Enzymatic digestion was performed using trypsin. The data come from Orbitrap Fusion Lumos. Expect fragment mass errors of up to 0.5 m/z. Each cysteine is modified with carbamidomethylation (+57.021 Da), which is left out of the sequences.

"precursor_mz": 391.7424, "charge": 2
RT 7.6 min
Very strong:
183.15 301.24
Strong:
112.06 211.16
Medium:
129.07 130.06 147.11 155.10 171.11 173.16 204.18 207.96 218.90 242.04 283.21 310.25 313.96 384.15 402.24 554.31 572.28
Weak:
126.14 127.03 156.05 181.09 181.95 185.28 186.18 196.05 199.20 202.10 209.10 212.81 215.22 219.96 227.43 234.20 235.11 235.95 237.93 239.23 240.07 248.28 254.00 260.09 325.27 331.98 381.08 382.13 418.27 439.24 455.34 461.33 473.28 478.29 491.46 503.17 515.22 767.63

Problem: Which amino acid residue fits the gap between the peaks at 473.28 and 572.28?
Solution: The step is 99.00; valine (V) has residue mass 99.07 and matches it.

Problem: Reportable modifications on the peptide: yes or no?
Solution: Yes. The peptide carries the following: cyclisation to pyroglutamate on the N-terminus.

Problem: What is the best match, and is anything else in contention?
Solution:
  (pyro)-QVVAAALK: 99%

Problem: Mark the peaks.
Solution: {"a2+": 183.15, "b1+": 112.06, "b2+": 211.16, "y6+": 572.28, "y1+": 147.11, "y4+": 402.24, "y1-H2O+": 129.07, "b3+": 310.25, "y5-H2O+": 455.34, "y2+": 260.09, "y5+": 473.28}

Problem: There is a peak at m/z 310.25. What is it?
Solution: The ion observed at m/z 310.25 is b3+. It represents the first 3 residues (QVV), charge 1+.

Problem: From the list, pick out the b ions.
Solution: b1, b2 and b3.

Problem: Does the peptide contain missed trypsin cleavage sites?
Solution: Count: 0.

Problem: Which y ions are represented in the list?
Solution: y1, y2, y4, y5 and y6.